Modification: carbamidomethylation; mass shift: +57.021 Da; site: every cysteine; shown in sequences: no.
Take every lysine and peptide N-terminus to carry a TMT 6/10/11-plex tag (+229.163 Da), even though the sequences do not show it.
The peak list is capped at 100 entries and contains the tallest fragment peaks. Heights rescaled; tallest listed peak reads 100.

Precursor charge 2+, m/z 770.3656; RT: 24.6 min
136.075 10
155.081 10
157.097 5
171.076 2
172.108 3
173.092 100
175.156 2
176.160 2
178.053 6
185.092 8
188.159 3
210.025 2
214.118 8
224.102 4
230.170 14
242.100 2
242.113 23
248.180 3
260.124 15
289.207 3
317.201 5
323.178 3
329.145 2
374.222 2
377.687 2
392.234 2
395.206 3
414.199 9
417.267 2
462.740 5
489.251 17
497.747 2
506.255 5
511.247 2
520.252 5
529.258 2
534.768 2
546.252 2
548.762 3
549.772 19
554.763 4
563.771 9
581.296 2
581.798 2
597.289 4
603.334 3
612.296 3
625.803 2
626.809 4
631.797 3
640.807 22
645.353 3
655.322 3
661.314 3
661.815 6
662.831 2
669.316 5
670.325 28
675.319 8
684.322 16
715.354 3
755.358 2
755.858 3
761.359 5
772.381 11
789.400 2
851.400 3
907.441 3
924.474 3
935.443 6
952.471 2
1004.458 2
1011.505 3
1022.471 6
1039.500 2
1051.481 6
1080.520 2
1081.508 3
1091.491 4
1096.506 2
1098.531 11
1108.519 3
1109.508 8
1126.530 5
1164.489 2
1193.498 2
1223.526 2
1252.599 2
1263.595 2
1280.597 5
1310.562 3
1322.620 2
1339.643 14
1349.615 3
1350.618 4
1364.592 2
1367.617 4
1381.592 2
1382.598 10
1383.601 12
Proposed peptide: SGDRSGYSSPGSPG
Chance of being right: 99%
Next best: none
PTMs: only the fixed ones | Elemental formula: C60[13C]4H99N18[15N]O25 | Calculated mass: 1538.7164 Da | Error: +0.2 ppm | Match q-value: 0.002 | From protein: Microtubule-associated protein tau (MAPT, P10636) | Species: Homo sapiens | Precursor neutral mass: 1538.717 Da | Cleavage: one end was not made by the enzyme | Order not shown by the fragments: S5-G6, P13-G14
Peaks accounted for: imm(Y) (136.075) | y2-H2O (155.081) | int. SP-CO (157.097) | y2 (173.092) | int. SP (185.092) | tag ion (230.170) | y3-H2O (242.113) | y3 (260.124) | a1 (289.207) | b1 (317.201) | int. SSPG (329.145) | b2 (374.222) | y5 (414.199) | b3 (489.251) | b8-H2O^2+ (511.247) | b8^2+ (520.252) | b9-H2O^2+ (554.763) | b9^2+ (563.771) | b10^2+ (612.296) | b11-H2O^2+ (631.797) | b11^2+ (640.807) | b4 (645.353) | b12-H2O^2+ (675.319) | b12^2+ (684.322) | b5-NH3 (715.354) | precursor-H2O^2+ (761.359) | b6-NH3 (772.381) | b6 (789.400) | a7 (924.474) | b7-NH3 (935.443) | b7 (952.471) | a8 (1011.505) | b8-NH3 (1022.471) | b8 (1039.500) | y11 (1051.481) | a9 (1098.531) | b9-H2O (1108.519) | b9-NH3 (1109.508) | b9 (1126.530) | y13 (1223.526) | b11 (1280.597) | b12-H2O (1349.615) | b12-NH3 (1350.618)

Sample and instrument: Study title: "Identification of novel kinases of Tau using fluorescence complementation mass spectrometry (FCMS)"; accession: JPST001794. The sample was obtained from Homo sapiens. Recombinant Tau incubated with candidate kinase for in vitro phosphorylation, proteolytic digestion, LC-MS/MS phosphopeptide analysis. The sample: treatment: in vitro phosphorylation by ZAP70. Cleavage enzyme: trypsin.